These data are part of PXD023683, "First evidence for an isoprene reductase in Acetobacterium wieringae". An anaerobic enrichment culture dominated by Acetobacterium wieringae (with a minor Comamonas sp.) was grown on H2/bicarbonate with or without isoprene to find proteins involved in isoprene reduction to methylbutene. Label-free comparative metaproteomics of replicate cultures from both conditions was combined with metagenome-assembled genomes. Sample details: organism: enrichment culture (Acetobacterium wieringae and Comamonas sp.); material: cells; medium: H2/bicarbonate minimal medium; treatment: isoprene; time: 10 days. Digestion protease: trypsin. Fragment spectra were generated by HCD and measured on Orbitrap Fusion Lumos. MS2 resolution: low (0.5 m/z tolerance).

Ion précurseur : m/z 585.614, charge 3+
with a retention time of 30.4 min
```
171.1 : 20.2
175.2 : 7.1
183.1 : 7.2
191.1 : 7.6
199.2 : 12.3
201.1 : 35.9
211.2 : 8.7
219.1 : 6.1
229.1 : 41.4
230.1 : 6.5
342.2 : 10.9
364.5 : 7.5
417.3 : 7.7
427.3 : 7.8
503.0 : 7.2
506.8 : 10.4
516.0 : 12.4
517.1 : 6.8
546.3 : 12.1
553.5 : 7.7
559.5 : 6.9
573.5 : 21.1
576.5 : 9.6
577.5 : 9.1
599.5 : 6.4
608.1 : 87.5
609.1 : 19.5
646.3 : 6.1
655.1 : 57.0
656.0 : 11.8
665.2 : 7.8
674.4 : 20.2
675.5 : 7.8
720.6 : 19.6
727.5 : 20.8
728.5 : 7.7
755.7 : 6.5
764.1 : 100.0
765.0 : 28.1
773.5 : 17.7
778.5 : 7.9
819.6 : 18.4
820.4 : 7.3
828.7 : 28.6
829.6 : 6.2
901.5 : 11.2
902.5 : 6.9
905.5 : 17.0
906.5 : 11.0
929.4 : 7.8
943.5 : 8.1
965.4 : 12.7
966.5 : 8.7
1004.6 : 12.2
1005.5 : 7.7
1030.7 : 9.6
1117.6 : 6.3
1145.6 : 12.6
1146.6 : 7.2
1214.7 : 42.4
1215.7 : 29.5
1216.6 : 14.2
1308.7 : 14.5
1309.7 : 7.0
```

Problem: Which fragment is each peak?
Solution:
175.2  y1
417.3  y3
546.3  y4
674.4  y5
773.5  y6
901.5  y7
1030.7  y8
516.0  y8++
1145.6  y9
573.5  y9++
1308.7  y10
655.1  y10++
720.6  y11++
764.1  y12++
828.7  y13++
229.1  b2
506.8  y8-H2O++
819.6  y13-H2O++
211.2  b2-H2O
201.1  a2
675.5  y5 iso1
902.5  y7 iso1
1146.6  y9 iso1
1309.7  y10 iso1

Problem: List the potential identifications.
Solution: VESMYDEQVKELER
Est. probability: 99%

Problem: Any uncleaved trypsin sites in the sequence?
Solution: 1 missed: after K10.

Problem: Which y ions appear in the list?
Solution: y1, y3, y4, y5, y6, y7, y8, y9, y10, y11, y12 and y13.

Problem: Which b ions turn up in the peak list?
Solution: b2.